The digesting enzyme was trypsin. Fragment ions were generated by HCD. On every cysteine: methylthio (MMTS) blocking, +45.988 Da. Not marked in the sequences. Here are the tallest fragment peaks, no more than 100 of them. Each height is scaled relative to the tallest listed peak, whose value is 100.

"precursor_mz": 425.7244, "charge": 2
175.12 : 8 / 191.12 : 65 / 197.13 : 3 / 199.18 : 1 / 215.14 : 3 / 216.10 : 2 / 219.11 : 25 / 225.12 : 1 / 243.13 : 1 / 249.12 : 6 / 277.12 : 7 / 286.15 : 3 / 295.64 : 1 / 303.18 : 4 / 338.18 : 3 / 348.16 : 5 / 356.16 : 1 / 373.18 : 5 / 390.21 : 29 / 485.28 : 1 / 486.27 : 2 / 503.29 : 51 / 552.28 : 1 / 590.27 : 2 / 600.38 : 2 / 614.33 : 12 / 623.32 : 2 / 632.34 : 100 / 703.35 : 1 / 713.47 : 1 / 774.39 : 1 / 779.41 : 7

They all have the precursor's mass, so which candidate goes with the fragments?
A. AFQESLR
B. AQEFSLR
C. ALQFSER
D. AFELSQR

Answer: D, AFELSQR. The b and y ions that match come to 5 for A, 3 for B, 3 for C and 8 for D.

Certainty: confident
Annotation: y1 = 175.12, a2 = 191.12, int. EL-CO = 215.14, int. SQ = 216.10, b2 = 219.11, int. EL-H2O = 225.12, int. EL = 243.13, int. FE-CO = 249.12, int. FE = 277.12, y2-NH3 = 286.15, y2 = 303.18, b3 = 348.16, y3-NH3 = 373.18, y3 = 390.21, y4-H2O = 485.28, y4-NH3 = 486.27, y4 = 503.29, y5-H2O = 614.33, y5 = 632.34, y6 = 779.41